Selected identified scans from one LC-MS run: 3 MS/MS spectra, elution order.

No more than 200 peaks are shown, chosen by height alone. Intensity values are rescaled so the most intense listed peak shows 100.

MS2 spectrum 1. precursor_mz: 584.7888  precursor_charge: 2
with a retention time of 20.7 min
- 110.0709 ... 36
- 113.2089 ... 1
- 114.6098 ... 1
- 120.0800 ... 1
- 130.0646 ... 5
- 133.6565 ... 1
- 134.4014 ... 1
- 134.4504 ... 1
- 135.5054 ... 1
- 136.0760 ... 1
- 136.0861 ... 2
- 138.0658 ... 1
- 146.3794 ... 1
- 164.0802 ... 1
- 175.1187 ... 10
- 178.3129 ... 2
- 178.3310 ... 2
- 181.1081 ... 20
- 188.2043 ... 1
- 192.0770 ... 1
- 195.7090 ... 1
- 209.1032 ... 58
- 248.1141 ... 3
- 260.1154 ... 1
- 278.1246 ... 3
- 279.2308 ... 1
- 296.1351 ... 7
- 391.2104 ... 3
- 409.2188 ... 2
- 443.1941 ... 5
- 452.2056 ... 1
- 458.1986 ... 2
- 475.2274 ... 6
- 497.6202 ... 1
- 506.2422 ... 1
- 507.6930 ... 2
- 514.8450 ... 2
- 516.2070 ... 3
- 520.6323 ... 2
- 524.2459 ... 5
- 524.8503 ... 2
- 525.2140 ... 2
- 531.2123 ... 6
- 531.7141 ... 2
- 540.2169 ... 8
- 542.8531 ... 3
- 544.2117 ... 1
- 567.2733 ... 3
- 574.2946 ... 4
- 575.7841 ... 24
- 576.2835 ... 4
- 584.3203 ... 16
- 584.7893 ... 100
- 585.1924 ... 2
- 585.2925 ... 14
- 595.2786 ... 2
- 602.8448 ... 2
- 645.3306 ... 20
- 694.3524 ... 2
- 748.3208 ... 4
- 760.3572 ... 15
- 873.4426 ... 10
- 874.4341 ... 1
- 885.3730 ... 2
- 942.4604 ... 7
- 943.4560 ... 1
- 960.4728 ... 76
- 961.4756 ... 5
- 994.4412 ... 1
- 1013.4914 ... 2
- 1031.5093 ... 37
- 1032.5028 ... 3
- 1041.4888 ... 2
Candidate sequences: {"HASIDAVGQDR": "firm, 99%"}
Elemental formula: C47H77N17O18; Matched intensity: 81%; Neutral mass: 1167.563 Da
Ions assigned:
110.07 immonium H
175.12 y1
181.11 a2
209.10 b2
278.12 b3-H2O
296.14 b3
391.21 b4-H2O
409.22 b4
458.20 y4-NH3
475.23 y4
524.25 b5
574.29 y5
575.78 p-H2O 2+
576.28 p-H2O 2+ M+1
584.79 p 2+
585.29 p 2+ M+1
595.28 b6
645.33 y6
694.35 b7
760.36 y7
873.44 y8
942.46 y9-H2O
943.46 y9-H2O M+1
960.47 y9
961.48 y9 M+1
1013.49 y10-H2O
1031.51 y10

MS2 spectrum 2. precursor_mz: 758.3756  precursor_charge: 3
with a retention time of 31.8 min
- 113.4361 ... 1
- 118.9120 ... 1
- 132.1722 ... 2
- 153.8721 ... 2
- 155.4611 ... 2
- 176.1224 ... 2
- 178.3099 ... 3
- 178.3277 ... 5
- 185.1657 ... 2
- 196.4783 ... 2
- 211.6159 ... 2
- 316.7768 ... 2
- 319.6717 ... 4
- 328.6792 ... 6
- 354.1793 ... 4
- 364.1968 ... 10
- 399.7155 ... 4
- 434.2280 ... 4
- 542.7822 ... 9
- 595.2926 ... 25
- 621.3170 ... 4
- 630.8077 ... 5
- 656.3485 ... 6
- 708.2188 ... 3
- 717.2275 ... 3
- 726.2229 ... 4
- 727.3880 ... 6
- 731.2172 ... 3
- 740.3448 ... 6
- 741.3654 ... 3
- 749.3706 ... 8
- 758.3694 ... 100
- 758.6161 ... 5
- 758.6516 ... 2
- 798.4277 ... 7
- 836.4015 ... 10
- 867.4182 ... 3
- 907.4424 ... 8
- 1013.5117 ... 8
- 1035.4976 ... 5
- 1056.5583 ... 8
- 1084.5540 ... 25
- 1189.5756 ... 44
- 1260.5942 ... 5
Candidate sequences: {"RGGAAATAAASQAPGGAASGAGGQFGR": "good, 90%"}
Elemental formula: C92H149N35O33; Matched intensity: 58%; Neutral mass: 2272.105 Da
Ions assigned:
319.67 b8-H2O 2+
328.68 b8 2+
354.18 internal QAPG
364.20 b9 2+
399.72 b10 2+
434.23 b11-H2O 2+
542.78 b13 2+
595.29 y14 2+
621.32 y6
630.81 y15 2+
656.35 b8
727.39 b9
749.37 y8
798.43 b10
836.40 y9
907.44 y10
1013.51 b12
1035.50 y12
1056.56 a13
1084.55 b13
1189.58 y14
1260.59 y15

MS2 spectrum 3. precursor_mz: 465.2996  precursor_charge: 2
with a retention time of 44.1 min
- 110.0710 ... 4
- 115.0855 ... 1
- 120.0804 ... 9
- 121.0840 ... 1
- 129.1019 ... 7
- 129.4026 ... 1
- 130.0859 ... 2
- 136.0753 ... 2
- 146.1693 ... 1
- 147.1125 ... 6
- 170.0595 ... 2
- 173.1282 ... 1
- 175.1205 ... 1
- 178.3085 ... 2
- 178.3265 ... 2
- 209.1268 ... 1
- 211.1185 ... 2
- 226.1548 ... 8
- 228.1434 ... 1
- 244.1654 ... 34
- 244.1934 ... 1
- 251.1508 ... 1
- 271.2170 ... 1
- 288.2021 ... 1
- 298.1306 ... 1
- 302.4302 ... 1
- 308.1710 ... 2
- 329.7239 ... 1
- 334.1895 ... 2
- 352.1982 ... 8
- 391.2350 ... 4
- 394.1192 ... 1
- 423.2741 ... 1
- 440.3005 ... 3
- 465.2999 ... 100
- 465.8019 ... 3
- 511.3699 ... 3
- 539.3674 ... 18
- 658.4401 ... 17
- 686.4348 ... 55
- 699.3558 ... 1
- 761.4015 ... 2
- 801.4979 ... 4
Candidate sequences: {"ARLVVFPK": "firm, 99%"}
Elemental formula: C45H76N12O9; Matched intensity: 86%; Neutral mass: 928.585 Da
Ions assigned:
120.08 immonium F
121.08 immonium F M+1
129.10 y1-H2O
130.09 y1-NH3
147.11 y1
211.12 b2-NH3
226.15 y2-H2O
228.14 b2
244.17 y2
391.24 y3
423.27 b4-NH3
440.30 b4
465.30 p 2+
465.80 p 2+ M+1
511.37 a5
539.37 b5
658.44 a6
686.43 b6

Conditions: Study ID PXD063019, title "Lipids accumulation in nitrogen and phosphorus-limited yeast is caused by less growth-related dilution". Species in the dataset: Yarrowia lipolytica and Rhodotorula toruloides. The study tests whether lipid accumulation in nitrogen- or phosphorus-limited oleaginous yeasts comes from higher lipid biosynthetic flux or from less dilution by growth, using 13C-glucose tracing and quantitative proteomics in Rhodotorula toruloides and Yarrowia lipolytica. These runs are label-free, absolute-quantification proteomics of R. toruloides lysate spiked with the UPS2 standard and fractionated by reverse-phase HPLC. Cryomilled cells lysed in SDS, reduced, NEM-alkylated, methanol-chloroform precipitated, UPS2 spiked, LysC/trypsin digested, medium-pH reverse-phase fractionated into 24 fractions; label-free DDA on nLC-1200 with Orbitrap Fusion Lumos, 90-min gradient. Sample details: strain: IFO0880; material: cells; method: label-free data-dependent acquisition, Orbitrap Fusion Lumos. Digestion was done with trypsin. Precursors were fragmented using HCD.